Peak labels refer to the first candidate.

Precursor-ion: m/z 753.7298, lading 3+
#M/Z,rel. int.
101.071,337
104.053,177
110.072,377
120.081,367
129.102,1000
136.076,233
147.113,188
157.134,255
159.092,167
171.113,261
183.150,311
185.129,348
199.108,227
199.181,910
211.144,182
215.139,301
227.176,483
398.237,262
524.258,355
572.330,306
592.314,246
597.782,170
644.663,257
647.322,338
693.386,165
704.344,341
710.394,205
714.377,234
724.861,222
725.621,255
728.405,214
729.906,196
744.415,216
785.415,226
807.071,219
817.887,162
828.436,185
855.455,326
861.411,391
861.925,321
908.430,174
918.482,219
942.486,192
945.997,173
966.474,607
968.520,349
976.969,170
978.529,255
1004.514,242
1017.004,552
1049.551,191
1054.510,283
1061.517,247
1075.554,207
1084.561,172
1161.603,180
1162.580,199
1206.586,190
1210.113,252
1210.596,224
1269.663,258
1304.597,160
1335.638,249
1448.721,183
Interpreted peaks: 147.113 y1 +K, 1004.514 y8, 1075.554 y9 +A, 1206.586 y10 +M, 1335.638 y11 +E, 1448.721 y12 +L, 724.861 y12++, 817.887 y13++ +W, 861.411 y14++ +S, 966.474 y16++ +PI, 644.663 y16+++, 1017.004 y17++ +T, 227.176 b2 +II, 129.102 y1-H2O, 199.181 a2, 104.053 imm M, 159.092 imm W
Candidate peptides:
#1 IITPISWLEMADMNRPLMK [very strong]
Modifications: none
Molecular formula: C101H167N25O27S3
Precursor error: +2.2 ppm
Intensity explained: 35%
Cleavages seen: 10 of 18
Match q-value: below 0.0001
Neutral mass: 2258.168 Da
Residues the ladder does not order: P4-I5, D12-M18

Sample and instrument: The sample is from Akkermansia muciniphila ATCC BAA-835. Sample conditions: strain: MucT (ATCC BAA-835); material: cells; medium: basal medium; treatment: vehicle control; time: 12 h. The peptides result from digestion with trypsin. Spectra were recorded on Orbitrap Exploris 480 using HCD fragmentation.